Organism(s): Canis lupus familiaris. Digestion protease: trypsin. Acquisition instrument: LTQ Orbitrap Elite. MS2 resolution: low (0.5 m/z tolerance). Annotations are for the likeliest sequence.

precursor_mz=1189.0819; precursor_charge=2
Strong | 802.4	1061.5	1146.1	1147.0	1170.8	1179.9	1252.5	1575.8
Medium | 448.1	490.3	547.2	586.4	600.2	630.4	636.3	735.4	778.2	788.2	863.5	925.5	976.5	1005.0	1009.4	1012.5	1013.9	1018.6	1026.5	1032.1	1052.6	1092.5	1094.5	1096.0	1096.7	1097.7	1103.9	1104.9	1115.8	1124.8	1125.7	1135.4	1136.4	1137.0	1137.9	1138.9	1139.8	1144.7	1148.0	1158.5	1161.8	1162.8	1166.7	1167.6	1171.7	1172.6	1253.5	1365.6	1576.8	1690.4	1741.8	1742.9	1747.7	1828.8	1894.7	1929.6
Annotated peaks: parent-H2O++ = 1179.9; y14 = 1575.8; y20++ = 1061.5; y11 = 1252.5; b8 = 802.4; y6 = 636.3; b16 = 1741.8; y14 isotope = 1576.8; y19++ = 1005.0; y12 = 1365.6; y10 = 1092.5; y7 = 735.4; y16 = 1747.7; y18++ = 976.5; b16 isotope = 1742.9; b11 = 1125.7; y14++ = 788.2; b10 = 1012.5; y20-H2O++ = 1052.6; y8 = 863.5; b6 = 630.4; y11 isotope = 1253.5; b17 = 1828.8
Shortlist:
1. (cam)-VVIGGFGDPLIC(cam)DNQVSTGDTR	more likely than not